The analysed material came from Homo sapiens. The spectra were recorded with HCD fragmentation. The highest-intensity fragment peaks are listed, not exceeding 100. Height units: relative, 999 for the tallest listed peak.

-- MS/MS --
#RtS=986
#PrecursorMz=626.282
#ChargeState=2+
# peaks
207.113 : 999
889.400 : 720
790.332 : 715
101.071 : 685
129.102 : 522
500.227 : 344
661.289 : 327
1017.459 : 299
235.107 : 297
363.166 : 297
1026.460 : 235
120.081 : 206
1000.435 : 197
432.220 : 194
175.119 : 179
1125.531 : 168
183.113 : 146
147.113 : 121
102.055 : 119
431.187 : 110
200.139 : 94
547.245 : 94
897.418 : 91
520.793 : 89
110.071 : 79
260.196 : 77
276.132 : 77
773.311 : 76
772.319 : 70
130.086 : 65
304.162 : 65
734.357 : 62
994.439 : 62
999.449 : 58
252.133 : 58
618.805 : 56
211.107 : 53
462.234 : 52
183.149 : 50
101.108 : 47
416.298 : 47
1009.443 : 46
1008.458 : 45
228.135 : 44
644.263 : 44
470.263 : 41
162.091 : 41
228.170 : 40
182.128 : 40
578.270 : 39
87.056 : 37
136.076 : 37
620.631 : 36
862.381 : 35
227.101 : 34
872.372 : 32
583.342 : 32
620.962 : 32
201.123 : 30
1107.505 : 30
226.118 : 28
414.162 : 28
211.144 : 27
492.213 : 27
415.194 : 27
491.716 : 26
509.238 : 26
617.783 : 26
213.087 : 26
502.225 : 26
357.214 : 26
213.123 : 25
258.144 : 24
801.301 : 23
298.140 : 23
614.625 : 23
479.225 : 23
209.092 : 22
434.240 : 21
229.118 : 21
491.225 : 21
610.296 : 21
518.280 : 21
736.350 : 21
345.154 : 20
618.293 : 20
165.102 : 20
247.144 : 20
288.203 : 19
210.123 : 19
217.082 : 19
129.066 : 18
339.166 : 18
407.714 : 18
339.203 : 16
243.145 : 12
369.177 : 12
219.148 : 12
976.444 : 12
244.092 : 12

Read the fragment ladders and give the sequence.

The precursor, m/z 626.282 with charge state 2+, has neutral mass 1250.549 Da.

y-ion ladder, read starting at the C-terminus, from H2O plus a proton (19.018):
y1 175.119: +156.101 = R
y2 304.162: +129.043 = E
y3 432.220: +128.058 = Q
y4 547.245: +115.025 = D
y5 661.289: +114.044 = N
y6 790.332: +129.043 = E
y7 889.400: +99.068 = V
y8 1017.459: +128.059 = Q
What is left from the last y ion to MH+: 234.10 = a mass that would fit A + Y, or F + S, or H + P

The b-ion series, read from the N-terminus, with a start of 1.007 (one proton):
b2 235.107: +234.100 = a mass that would fit A + Y, or F + S, or H + P
b3 363.166: +128.059 = Q
b4 462.234: +99.068 = V

Together the steps give <gap 234.100>QVENDQER, with each open stretch written as its mass.

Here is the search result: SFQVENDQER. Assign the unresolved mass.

234.100 = SF (calculated 234.100)
Calculated mass 1250.553 Da; observed 1250.549 Da.

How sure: 0.99
Peak annotations:
imm N 87.056
imm Q 101.071
imm E 102.055
imm F 120.081
y1 175.119
QV-CO internal 200.139
VE-CO internal 201.123
a2 207.113
VE-H2O internal 211.107
QV internal 228.135
VE internal 229.118
b2 235.107
EN internal 244.092
FQ internal 276.132
y2 304.162
b3-H2O 345.154
b3 363.166
y3-NH3 415.194
y3 432.220
a4 434.240
b4 462.234
y8-H2O(2+) 500.227
y8(2+) 509.238
y4 547.245
y5-NH3 644.263
y5 661.289
y6-H2O 772.319
y6-NH3 773.311
y6 790.332
y7-NH3 872.372
y7 889.400
y8-H2O 999.449
y8-NH3 1000.435
y8 1017.459